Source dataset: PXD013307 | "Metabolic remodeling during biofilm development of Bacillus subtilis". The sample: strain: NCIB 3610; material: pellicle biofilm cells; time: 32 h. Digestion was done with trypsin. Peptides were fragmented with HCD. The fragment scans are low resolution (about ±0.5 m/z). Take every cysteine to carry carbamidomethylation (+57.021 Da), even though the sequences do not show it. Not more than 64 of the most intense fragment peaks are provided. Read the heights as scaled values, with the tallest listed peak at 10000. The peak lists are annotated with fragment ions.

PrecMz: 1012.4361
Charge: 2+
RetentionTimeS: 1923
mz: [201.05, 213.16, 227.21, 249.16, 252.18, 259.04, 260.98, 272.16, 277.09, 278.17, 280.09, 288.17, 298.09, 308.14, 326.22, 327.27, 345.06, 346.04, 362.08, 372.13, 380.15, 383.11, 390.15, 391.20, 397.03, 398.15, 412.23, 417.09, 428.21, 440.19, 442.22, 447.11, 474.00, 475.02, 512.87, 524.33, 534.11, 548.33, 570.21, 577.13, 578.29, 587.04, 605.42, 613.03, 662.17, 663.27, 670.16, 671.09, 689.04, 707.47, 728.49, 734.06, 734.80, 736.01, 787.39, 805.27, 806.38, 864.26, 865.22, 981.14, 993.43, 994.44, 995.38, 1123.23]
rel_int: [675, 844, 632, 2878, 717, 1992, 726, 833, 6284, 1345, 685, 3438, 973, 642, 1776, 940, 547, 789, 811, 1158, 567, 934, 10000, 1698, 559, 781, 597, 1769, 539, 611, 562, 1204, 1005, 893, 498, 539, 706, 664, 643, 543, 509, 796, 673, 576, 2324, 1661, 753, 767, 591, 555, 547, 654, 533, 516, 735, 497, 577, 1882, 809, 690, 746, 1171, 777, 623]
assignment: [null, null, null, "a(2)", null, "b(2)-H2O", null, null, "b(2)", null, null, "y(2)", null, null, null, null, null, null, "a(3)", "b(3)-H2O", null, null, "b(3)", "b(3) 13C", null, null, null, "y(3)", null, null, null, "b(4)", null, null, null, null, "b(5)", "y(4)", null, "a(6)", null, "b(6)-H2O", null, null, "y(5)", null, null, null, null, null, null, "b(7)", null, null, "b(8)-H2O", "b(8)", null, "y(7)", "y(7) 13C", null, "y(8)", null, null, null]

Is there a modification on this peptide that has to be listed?
Yes. To report: oxidation on M1.

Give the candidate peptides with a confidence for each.
M(+15.99)EIGSAEAPEESDNMEIR
Confidence: secure, 99%

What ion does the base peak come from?
You are looking at b(3) at m/z 390.15, which corresponds to the first 3 residues (MEI), charge 1+.

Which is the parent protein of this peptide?
Cell shape-determining protein MreB (mreB, Q01465), residues 213 to 230.